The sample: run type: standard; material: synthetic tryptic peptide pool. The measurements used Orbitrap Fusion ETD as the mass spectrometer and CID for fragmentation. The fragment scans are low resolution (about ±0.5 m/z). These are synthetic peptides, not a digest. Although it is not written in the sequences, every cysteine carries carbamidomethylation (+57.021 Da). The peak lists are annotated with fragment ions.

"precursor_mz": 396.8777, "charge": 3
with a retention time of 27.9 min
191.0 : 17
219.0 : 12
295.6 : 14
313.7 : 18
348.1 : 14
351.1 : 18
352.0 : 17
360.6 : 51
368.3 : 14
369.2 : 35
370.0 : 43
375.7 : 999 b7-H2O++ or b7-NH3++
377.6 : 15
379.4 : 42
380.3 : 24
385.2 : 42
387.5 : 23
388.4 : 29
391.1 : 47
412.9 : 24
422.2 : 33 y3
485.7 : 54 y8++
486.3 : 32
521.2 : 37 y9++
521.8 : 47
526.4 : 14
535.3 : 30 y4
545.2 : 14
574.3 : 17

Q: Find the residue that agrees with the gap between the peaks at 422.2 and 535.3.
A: The spacing of 113.1 matches leucine or isoleucine (L/I), whose residue mass is 113.1.

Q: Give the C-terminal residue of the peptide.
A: Lysine, written K.

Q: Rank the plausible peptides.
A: M[Oxidation]AGHQLLQFK (confidence 99%)